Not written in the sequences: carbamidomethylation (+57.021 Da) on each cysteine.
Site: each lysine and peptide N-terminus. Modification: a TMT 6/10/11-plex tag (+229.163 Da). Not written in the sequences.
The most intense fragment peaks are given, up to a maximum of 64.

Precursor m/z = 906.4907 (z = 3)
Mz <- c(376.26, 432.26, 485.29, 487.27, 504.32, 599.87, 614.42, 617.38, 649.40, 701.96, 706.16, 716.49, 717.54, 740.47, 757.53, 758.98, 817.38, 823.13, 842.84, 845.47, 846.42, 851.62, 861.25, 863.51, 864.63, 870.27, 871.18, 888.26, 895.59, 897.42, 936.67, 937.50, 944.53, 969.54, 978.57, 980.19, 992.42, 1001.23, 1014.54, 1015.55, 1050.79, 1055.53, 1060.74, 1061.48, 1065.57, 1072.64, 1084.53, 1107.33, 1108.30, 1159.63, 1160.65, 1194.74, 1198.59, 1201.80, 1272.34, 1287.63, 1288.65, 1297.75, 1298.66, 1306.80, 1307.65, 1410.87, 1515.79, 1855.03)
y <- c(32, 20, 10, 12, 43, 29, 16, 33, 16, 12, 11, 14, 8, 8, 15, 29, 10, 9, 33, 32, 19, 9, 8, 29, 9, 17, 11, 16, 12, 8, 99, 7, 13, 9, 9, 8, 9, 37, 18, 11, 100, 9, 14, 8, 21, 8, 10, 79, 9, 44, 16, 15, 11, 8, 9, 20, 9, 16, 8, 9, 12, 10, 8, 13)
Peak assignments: 432.26 y7++, 485.29 b7++ or a3, 599.87 b10++, 649.40 b11++, 701.96 y12-H2O++, 706.16 b12++, 740.47 b5-NH3, 757.53 b5, 817.38 y15++, 845.47 y7-H2O, 846.42 y7-H2O 13C, 863.51 y7, 864.63 y7 13C, 969.54 b7, 978.57 y8, 1065.57 y9, 1084.53 b8, 1194.74 y10 or b21-H2O++, 1198.59 b10, 1272.34 b22++, 1297.75 b11, 1298.66 b11 13C, 1307.65 y11, 1410.87 b12, 1855.03 b16
Top hit: LAVDEIVDGGVILESDPQQVVHR 99%
Mods: only the fixed ones; Intensity explained: 30%; Bond coverage: 10 of 22; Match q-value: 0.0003; Protein match: Coatomer subunit zeta (Copz1, A0A8I6GK73); Protein's organism: Rattus norvegicus; Measured neutral mass: 2716.450 Da; Specificity: one end was not made by the enzyme

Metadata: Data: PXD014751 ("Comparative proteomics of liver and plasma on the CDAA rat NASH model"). The sample originates from Rattus norvegicus. Sample details: strain: Han Wistar (RjHan:WI); time: 12 weeks on diet; diet: CDAA and CSAA animals mixed in one TMT plex. The digesting enzyme was trypsin. Acquisition: CID on Orbitrap Fusion Lumos. Fragment masses are of low resolution, good to about 0.5 m/z.